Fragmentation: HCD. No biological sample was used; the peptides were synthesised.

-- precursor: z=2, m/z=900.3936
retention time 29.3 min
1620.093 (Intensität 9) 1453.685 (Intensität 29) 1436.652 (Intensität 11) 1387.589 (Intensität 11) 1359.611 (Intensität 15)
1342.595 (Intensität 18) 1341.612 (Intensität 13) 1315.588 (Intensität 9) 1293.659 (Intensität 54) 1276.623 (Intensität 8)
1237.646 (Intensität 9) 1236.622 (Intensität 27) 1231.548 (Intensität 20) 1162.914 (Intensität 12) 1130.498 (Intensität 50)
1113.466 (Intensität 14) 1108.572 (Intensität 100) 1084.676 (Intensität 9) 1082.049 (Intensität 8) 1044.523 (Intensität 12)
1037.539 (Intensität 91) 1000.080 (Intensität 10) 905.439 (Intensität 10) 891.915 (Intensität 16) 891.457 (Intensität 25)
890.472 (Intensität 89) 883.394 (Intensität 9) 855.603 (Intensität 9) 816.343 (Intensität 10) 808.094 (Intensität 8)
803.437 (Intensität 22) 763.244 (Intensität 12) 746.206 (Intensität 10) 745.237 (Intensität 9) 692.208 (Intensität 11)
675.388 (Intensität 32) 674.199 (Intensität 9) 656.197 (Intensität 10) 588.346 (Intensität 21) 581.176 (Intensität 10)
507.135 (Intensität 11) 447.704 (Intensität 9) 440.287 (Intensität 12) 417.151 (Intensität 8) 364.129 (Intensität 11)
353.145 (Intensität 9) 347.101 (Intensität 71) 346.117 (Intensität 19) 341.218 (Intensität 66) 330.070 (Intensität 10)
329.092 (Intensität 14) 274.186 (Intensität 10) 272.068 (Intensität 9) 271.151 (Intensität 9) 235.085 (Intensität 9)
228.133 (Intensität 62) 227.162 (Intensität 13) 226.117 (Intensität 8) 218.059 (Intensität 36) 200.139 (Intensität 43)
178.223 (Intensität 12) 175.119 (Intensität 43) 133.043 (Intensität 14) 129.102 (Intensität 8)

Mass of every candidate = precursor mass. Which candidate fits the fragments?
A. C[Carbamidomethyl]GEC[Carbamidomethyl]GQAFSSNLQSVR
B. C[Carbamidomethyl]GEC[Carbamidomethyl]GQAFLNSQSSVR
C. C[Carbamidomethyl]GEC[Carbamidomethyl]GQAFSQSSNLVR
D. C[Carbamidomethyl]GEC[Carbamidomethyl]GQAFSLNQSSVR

C[Carbamidomethyl]GEC[Carbamidomethyl]GQAFSQSSNLVR, option C. Matched b and y ions per candidate: 14 for A, 13 for B, 16 for C and 14 for D.

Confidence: secure, 99%
Ions assigned: y1 +R = 175.119, y2 +V = 274.186, y5 +SNL = 588.346, y6 +S = 675.388, y7 +Q = 803.437, y8 +S = 890.472, y9 +F = 1037.539, y10 +A = 1108.572, y11 +Q = 1236.622, y12 +G = 1293.659, y13 +C[Carbamidomethyl] = 1453.685, b2 +C[Carbamidomethyl]G = 218.059, b3 +E = 347.101, b4 +C[Carbamidomethyl] = 507.135, b6 +GQ = 692.208, b7 +A = 763.244, y12-NH3 = 1276.623, y13-NH3 = 1436.652, b3-H2O = 329.092, b6-H2O = 674.199, b7-H2O = 745.237, a1 = 133.043, int(NL-CO) = 200.139, int(NL) = 228.133, int(C[Carbamidomethyl]GQ) = 346.117, int(C[Carbamidomethyl]GQA) = 417.151